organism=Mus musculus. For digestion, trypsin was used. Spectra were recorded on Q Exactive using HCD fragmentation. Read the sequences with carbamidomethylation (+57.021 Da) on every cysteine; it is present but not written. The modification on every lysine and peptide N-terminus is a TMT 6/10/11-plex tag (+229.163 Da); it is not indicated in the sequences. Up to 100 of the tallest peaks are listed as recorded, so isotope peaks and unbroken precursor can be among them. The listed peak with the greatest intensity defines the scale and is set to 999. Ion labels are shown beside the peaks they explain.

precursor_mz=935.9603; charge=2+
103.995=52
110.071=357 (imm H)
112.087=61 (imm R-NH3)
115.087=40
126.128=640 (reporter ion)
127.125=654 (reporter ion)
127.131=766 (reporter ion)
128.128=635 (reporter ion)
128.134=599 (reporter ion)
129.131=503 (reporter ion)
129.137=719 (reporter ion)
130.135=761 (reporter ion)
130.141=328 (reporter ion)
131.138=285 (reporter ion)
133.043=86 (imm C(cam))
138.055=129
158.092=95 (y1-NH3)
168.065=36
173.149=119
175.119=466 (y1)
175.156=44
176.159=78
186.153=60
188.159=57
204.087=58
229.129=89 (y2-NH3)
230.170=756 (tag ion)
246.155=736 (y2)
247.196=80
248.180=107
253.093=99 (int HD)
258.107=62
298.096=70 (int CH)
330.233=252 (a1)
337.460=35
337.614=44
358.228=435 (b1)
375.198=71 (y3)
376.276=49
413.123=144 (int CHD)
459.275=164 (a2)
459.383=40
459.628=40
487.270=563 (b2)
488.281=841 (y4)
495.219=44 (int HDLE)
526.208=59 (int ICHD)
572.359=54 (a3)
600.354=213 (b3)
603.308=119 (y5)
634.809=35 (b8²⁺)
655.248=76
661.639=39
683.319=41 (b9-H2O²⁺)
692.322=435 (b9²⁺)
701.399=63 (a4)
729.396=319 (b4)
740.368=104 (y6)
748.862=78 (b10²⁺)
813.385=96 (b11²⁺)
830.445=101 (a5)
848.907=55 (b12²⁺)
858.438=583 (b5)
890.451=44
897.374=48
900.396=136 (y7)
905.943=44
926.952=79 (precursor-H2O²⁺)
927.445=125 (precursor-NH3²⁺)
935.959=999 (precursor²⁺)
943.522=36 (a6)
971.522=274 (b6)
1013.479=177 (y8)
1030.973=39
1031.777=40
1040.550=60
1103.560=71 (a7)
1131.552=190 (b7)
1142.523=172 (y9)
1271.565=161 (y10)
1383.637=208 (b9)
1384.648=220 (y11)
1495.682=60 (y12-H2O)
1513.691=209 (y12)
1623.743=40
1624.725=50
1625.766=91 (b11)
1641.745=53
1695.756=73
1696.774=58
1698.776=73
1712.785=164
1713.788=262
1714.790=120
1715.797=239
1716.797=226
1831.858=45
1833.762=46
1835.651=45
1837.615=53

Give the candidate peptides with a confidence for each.
QELEEICHDLEAR
Conf.: high